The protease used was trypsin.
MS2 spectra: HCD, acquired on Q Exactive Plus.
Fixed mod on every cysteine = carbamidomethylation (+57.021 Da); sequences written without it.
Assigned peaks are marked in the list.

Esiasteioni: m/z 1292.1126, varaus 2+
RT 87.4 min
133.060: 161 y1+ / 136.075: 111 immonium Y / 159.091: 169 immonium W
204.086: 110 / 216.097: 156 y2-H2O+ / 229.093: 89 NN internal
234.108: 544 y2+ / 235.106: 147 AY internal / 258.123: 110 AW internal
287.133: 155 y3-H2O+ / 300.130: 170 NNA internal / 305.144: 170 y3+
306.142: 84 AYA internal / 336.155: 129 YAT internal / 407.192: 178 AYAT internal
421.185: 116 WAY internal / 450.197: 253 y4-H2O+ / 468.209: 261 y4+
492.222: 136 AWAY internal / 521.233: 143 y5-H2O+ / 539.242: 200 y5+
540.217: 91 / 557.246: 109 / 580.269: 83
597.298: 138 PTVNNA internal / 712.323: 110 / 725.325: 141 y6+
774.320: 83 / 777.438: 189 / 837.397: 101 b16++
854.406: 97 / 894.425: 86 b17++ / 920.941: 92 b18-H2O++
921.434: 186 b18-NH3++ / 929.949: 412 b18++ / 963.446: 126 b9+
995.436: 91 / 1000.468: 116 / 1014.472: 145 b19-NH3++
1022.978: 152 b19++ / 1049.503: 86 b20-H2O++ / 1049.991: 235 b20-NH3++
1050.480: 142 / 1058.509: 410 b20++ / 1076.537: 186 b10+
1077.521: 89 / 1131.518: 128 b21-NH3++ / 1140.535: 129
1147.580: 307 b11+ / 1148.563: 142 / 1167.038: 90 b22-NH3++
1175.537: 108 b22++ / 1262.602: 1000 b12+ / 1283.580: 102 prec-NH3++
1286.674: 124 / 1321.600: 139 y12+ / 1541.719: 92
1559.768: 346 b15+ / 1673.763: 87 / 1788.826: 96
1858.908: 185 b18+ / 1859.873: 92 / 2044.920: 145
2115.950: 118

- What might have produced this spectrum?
  GPIENLSDHLADPTVNNAWAYATN
Probability: 98%
Also possible: none close

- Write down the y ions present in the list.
  y1, y2, y3, y4, y5, y6 and y12.

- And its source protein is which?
  Chlorophyll a-b binding protein, chloroplastic (AXG93_2839s1570, A0A176VFH4), residues 237 to 260; it is shared, with other genes numbering 5.

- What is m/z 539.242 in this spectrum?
  That peak, m/z 539.242, is y5+: the last 5 residues (AYATN), charge 1+.